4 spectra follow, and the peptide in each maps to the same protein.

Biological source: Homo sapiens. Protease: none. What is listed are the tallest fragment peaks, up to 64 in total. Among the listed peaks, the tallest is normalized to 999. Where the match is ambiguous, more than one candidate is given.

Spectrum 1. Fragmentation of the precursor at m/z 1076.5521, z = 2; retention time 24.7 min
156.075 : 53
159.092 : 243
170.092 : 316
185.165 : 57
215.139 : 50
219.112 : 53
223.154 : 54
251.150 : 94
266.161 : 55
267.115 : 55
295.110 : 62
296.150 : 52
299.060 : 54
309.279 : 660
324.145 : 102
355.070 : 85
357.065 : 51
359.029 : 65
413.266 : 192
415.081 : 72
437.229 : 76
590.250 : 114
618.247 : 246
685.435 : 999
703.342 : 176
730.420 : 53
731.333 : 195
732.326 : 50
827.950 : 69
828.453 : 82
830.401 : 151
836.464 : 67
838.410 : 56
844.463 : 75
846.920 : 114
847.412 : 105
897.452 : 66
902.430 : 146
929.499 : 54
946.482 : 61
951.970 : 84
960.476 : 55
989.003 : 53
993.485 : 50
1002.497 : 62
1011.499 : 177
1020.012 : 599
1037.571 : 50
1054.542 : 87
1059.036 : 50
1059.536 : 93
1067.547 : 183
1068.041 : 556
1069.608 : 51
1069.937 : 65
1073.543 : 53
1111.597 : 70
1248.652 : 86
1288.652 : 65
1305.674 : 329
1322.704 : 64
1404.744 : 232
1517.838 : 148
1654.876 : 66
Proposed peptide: YMWHLVGHQRNNRQVTL, probability 0.99
Marked peaks:
156.075 : 53 = ?
159.092 : 243 = Imm-W
170.092 : 316 = ?
185.165 : 57 = ?
215.139 : 50 = y(2)-H2O
219.112 : 53 = ?
223.154 : 54 = internal-HL-CO
251.150 : 94 = internal-HL
266.161 : 55 = ?
267.115 : 55 = a(2)
295.110 : 62 = b(2)
296.150 : 52 = internal-WH-CO
299.060 : 54 = ?
309.279 : 660 = ?
324.145 : 102 = internal-WH
355.070 : 85 = ?
357.065 : 51 = ?
359.029 : 65 = ?
413.266 : 192 = ?
415.081 : 72 = ?
437.229 : 76 = internal-WHL
590.250 : 114 = a(4)
618.247 : 246 = b(4)
685.435 : 999 = ?
703.342 : 176 = a(5)
730.420 : 53 = y(6)
731.333 : 195 = b(5)
732.326 : 50 = ?
827.950 : 69 = y(14)-NH3++
828.453 : 82 = y(14)-NH3++ iso1
830.401 : 151 = b(6)
836.464 : 67 = y(14)++
838.410 : 56 = b(13)-NH3++
844.463 : 75 = y(7)
846.920 : 114 = b(13)++
847.412 : 105 = ?
897.452 : 66 = ?
902.430 : 146 = b(14)-NH3++
929.499 : 54 = y(15)++
946.482 : 61 = ?
951.970 : 84 = b(15)-NH3++
960.476 : 55 = b(15)++
989.003 : 53 = ?
993.485 : 50 = ?
1002.497 : 62 = b(16)-NH3++
1011.499 : 177 = ?
1020.012 : 599 = ?
1037.571 : 50 = ?
1054.542 : 87 = ?
1059.036 : 50 = ?
1059.536 : 93 = ?
1067.547 : 183 = parent-H2O++
1068.041 : 556 = parent-NH3++
1069.608 : 51 = ?
1069.937 : 65 = ?
1073.543 : 53 = ?
1111.597 : 70 = y(9)-NH3
1248.652 : 86 = y(10)-NH3
1288.652 : 65 = ?
1305.674 : 329 = y(11)-NH3
1322.704 : 64 = y(11)
1404.744 : 232 = y(12)-NH3
1517.838 : 148 = y(13)-NH3
1654.876 : 66 = y(14)-NH3

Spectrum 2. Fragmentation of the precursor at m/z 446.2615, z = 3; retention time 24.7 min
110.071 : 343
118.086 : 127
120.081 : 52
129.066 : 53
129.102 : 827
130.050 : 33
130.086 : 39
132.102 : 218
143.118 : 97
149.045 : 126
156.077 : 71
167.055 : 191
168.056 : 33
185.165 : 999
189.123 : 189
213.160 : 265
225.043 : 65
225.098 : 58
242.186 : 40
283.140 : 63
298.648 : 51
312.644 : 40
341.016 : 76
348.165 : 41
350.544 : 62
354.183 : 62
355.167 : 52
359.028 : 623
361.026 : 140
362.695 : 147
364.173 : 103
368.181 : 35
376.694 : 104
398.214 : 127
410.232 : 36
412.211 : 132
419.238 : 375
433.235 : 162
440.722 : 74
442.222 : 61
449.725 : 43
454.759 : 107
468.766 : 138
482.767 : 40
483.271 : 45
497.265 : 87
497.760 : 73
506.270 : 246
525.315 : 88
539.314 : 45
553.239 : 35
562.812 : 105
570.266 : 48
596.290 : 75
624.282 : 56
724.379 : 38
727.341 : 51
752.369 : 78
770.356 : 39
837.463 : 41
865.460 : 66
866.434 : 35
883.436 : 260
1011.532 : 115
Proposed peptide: LVIKGARDSHAGL, probability 0.99
Marked peaks:
110.071 : 343 = Imm-H
118.086 : 127 = ?
120.081 : 52 = ?
129.066 : 53 = ?
129.102 : 827 = ?
130.050 : 33 = ?
130.086 : 39 = ?
132.102 : 218 = y(1)
143.118 : 97 = ?
149.045 : 126 = ?
156.077 : 71 = ?
167.055 : 191 = ?
168.056 : 33 = ?
185.165 : 999 = a(2)
189.123 : 189 = y(2)
213.160 : 265 = b(2)
225.043 : 65 = ?
225.098 : 58 = ?
242.186 : 40 = ?
283.140 : 63 = ?
298.648 : 51 = ?
312.644 : 40 = ?
341.016 : 76 = ?
348.165 : 41 = ?
350.544 : 62 = ?
354.183 : 62 = ?
355.167 : 52 = ?
359.028 : 623 = ?
361.026 : 140 = ?
362.695 : 147 = ?
364.173 : 103 = ?
368.181 : 35 = ?
376.694 : 104 = ?
398.214 : 127 = ?
410.232 : 36 = ?
412.211 : 132 = ?
419.238 : 375 = ?
433.235 : 162 = ?
440.722 : 74 = ?
442.222 : 61 = y(9)++
449.725 : 43 = ?
454.759 : 107 = ?
468.766 : 138 = ?
482.767 : 40 = ?
483.271 : 45 = ?
497.265 : 87 = y(10)-H2O++
497.760 : 73 = y(10)-NH3++
506.270 : 246 = y(10)++
525.315 : 88 = ?
539.314 : 45 = b(10)++
553.239 : 35 = ?
562.812 : 105 = y(11)++
570.266 : 48 = ?
596.290 : 75 = ?
624.282 : 56 = ?
724.379 : 38 = ?
727.341 : 51 = ?
752.369 : 78 = ?
770.356 : 39 = ?
837.463 : 41 = ?
865.460 : 66 = ?
866.434 : 35 = ?
883.436 : 260 = y(9)
1011.532 : 115 = y(10)

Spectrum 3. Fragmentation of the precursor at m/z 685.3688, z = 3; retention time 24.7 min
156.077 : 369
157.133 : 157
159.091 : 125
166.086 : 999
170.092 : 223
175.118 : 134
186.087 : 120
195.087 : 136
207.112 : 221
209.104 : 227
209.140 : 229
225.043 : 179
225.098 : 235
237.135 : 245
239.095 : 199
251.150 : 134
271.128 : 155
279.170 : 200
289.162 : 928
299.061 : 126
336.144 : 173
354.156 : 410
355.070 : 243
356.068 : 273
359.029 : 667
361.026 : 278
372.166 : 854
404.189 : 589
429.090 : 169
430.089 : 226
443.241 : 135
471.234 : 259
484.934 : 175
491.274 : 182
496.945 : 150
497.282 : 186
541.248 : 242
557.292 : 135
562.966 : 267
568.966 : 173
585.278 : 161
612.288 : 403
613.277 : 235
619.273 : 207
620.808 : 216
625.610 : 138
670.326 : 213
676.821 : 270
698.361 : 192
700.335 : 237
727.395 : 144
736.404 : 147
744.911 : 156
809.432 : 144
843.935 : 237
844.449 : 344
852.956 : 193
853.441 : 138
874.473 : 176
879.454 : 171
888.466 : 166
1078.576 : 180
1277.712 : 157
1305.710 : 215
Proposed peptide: FSHVNIKLRAHGQESAIF, probability 0.99
Marked peaks:
156.077 : 369 = ?
157.133 : 157 = ?
159.091 : 125 = ?
166.086 : 999 = y(1)
170.092 : 223 = ?
175.118 : 134 = ?
186.087 : 120 = ?
195.087 : 136 = ?
207.112 : 221 = a(2)
209.104 : 227 = ?
209.140 : 229 = ?
225.043 : 179 = ?
225.098 : 235 = ?
237.135 : 245 = ?
239.095 : 199 = ?
251.150 : 134 = ?
271.128 : 155 = ?
279.170 : 200 = y(2)
289.162 : 928 = ?
299.061 : 126 = ?
336.144 : 173 = ?
354.156 : 410 = b(3)-H2O
355.070 : 243 = ?
356.068 : 273 = ?
359.029 : 667 = ?
361.026 : 278 = ?
372.166 : 854 = b(3)
404.189 : 589 = ?
429.090 : 169 = ?
430.089 : 226 = ?
443.241 : 135 = a(4)
471.234 : 259 = b(4)
484.934 : 175 = ?
491.274 : 182 = ?
496.945 : 150 = ?
497.282 : 186 = ?
541.248 : 242 = ?
557.292 : 135 = ?
562.966 : 267 = ?
568.966 : 173 = ?
585.278 : 161 = b(5)
612.288 : 403 = ?
613.277 : 235 = ?
619.273 : 207 = ?
620.808 : 216 = ?
625.610 : 138 = ?
670.326 : 213 = ?
676.821 : 270 = ?
698.361 : 192 = b(6)
700.335 : 237 = ?
727.395 : 144 = ?
736.404 : 147 = b(13)-NH3++
744.911 : 156 = b(13)++
809.432 : 144 = b(14)++
843.935 : 237 = b(15)-H2O++
844.449 : 344 = ?
852.956 : 193 = b(15)++
853.441 : 138 = ?
874.473 : 176 = ?
879.454 : 171 = b(16)-H2O++
888.466 : 166 = b(16)++
1078.576 : 180 = ?
1277.712 : 157 = ?
1305.710 : 215 = ?

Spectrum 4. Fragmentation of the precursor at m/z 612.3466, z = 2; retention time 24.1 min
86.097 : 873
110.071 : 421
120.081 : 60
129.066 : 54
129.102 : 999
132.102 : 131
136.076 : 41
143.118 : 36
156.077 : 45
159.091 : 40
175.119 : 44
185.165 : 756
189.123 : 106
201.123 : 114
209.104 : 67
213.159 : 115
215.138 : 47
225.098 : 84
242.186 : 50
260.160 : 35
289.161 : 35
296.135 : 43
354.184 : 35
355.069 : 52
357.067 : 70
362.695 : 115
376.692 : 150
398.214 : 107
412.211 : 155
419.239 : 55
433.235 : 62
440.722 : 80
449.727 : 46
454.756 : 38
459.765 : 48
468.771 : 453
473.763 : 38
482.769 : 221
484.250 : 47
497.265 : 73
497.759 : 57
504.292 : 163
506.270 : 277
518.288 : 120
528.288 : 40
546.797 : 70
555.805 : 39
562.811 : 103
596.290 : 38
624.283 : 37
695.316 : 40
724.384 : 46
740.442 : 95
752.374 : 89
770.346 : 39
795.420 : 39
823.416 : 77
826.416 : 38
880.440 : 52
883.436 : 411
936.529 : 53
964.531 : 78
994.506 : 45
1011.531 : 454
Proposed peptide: VIKGARDSHAGL, probability 0.99
Marked peaks:
86.097 : 873 = Imm-L/I
110.071 : 421 = Imm-H
120.081 : 60 = ?
129.066 : 54 = internal-GA
129.102 : 999 = ?
132.102 : 131 = y(1)
136.076 : 41 = ?
143.118 : 36 = ?
156.077 : 45 = ?
159.091 : 40 = ?
175.119 : 44 = ?
185.165 : 756 = a(2)
189.123 : 106 = y(2)
201.123 : 114 = ?
209.104 : 67 = internal-HA
213.159 : 115 = b(2)
215.138 : 47 = ?
225.098 : 84 = internal-SH
242.186 : 50 = internal-IK
260.160 : 35 = y(3)
289.161 : 35 = ?
296.135 : 43 = internal-SHA
354.184 : 35 = ?
355.069 : 52 = ?
357.067 : 70 = ?
362.695 : 115 = ?
376.692 : 150 = ?
398.214 : 107 = ?
412.211 : 155 = ?
419.239 : 55 = ?
433.235 : 62 = ?
440.722 : 80 = ?
449.727 : 46 = ?
454.756 : 38 = ?
459.765 : 48 = ?
468.771 : 453 = ?
473.763 : 38 = b(9)-H2O++
482.769 : 221 = b(9)++
484.250 : 47 = y(5)
497.265 : 73 = y(10)-H2O++
497.759 : 57 = y(10)-NH3++
504.292 : 163 = ?
506.270 : 277 = y(10)++
518.288 : 120 = b(10)++
528.288 : 40 = ?
546.797 : 70 = b(11)++
555.805 : 39 = ?
562.811 : 103 = y(11)++
596.290 : 38 = ?
624.283 : 37 = ?
695.316 : 40 = ?
724.384 : 46 = ?
740.442 : 95 = b(7)
752.374 : 89 = ?
770.346 : 39 = ?
795.420 : 39 = ?
823.416 : 77 = ?
826.416 : 38 = y(8)
880.440 : 52 = ?
883.436 : 411 = y(9)
936.529 : 53 = ?
964.531 : 78 = b(9)
994.506 : 45 = y(10)-NH3
1011.531 : 454 = y(10)

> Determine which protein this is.
Secreted and transmembrane protein 1 (SECTM1, Q8WVN6).

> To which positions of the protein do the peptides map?
FSHVNIKLRAHGQESAIF (61-78), LVIKGARDSHAGL (102-114), VIKGARDSHAGL (103-114), YMWHLVGHQRNNRQVTL (115-131).

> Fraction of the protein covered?
48 of 248 residues, which is 19%.